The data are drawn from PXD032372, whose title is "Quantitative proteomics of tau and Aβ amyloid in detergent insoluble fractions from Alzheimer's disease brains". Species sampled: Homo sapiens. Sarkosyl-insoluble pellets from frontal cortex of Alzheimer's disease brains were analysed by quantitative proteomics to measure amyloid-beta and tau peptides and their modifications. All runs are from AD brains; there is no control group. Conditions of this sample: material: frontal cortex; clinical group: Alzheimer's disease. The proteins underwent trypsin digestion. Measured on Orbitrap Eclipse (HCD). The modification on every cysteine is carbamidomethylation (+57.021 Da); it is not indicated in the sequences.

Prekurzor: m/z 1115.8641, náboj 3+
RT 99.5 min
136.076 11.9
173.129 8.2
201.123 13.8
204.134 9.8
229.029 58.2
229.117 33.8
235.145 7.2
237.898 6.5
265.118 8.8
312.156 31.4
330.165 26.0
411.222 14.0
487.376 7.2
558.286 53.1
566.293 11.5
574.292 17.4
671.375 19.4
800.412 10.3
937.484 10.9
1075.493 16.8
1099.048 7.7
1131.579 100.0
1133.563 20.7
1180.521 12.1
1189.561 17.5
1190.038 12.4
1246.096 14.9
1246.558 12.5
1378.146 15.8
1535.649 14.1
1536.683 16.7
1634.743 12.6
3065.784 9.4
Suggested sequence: VETVYTYLLDGESQLVCEDPPHELPQEGK, probability 0.90
Modified residues: only the fixed ones
Chemical formula: C147H225N35O52S
Monoisotopic mass: 3344.5759 Da
Cleavages seen: 8 of 28
Protein: cGMP-dependent 3',5'-cyclic phosphodiesterase (PDE2A, O00408)
Organism: Homo sapiens
Order not shown by the fragments: V1-E2, V4-L15, V16-D19, P20-H22, P25-E27, G28-K29
Identified fragments: 204.134 is y2+, 558.286 is y5+, 671.375 is y6+, 800.412 is y7+, 1131.579 is y10+, 566.293 is y10++, 1634.743 is y14+, 229.117 is b2+, 330.165 is b3+, 312.156 is b3-H2O+, 411.222 is b4-H2O+, 201.123 is a2+, 265.118 is int(YT), 136.076 is immonium Y